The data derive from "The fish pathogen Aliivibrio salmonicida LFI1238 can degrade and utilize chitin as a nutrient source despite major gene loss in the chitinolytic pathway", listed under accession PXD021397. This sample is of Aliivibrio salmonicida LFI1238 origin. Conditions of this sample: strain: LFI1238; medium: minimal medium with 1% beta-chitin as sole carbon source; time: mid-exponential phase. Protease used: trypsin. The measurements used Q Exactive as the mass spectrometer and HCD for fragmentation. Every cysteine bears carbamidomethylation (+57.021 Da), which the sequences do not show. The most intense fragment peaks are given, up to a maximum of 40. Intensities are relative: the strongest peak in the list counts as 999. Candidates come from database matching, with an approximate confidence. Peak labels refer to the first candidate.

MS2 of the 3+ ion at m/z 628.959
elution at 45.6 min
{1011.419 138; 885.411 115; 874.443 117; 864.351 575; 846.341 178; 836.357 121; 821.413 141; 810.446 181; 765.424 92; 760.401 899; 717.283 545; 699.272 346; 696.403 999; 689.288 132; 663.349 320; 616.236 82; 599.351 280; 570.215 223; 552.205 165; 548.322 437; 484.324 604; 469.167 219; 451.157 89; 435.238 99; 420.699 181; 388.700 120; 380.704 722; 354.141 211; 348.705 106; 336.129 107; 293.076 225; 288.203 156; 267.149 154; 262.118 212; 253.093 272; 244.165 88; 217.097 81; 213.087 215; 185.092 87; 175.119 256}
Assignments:
- y6-64, 696.403
- y6, 760.401
- y6^2, 380.704
- y4-64, 484.324
- b7, 864.351
- b6, 717.283
- y4, 548.322
- b6-18, 699.272
- y5, 663.349
- y5-64, 599.351
- internal DH, 253.093
- y1, 175.119
- b5, 570.215
- b4, 469.167
- internal PD, 213.087
- internal FN, 262.118
- b3, 354.141
- y7-64, 810.446
- b7-18, 846.341
- b5-18, 552.205
- y2, 288.203
- b8, 1011.419
- a6, 689.288
- a7, 836.357
- y7, 874.443
- b3-18, 336.129
- y6-64^2, 348.705
- y3, 435.238
- b4-18, 451.157
- internal PD-28, 185.092
Best hit: TDHDTFFFNPDLM[Oxidation]LR [confident]
Modifications: oxidation on M13
Intensity explained: 88%
Order not fixed by the main ion series: T1-H3